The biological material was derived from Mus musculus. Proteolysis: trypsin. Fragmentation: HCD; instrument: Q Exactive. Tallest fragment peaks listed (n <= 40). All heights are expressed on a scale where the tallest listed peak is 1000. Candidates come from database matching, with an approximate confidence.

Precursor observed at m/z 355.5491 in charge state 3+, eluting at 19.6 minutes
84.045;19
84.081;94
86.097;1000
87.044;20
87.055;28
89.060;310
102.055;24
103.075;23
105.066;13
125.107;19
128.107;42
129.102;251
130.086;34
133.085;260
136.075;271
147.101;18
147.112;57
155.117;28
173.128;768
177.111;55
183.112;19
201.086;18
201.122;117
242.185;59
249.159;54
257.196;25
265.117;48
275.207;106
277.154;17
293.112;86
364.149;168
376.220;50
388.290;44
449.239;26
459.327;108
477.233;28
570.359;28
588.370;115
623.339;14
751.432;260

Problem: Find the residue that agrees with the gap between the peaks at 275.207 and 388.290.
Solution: For a gap of 113.083, the match is leucine or isoleucine (L/I), with residue mass 113.084.

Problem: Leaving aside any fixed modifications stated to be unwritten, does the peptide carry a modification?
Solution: The answer is no.

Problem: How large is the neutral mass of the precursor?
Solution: Mass (neutral) 1063.625 Da, computed as (m/z − 1.00728) × 3.

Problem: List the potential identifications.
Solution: LSIYEALKK (0.99)

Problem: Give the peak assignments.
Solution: 84.045 E-H2O immonium; 84.081 K-NH3 immonium; 86.097 L/I immonium; 102.055 E immonium; 129.102 y1-H2O; 130.086 y1-NH3; 136.075 Y immonium; 147.112 y1; 173.128 a2; 183.112 b2-H2O; 201.086 int. EA; 201.122 b2; 242.185 int. LK; 249.159 int. IY-CO; 257.196 y2-H2O; 265.117 int. YE-CO; 275.207 y2; 277.154 int. IY; 293.112 int. YE; 364.149 int. YEA; 376.220 y6++; 388.290 y3; 459.327 y4; 477.233 int. IYEA; 570.359 y5-H2O; 588.370 y5; 751.432 y6

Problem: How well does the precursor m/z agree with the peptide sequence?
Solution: Referenced to the computed m/z of 355.5499, the error is -2.1 ppm.

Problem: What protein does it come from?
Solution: Plectin (Plec, Q9QXS1), residues 3182 to 3190.

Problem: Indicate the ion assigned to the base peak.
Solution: That peak, m/z 86.097, is L/I immonium: the immonium ion of leucine or isoleucine.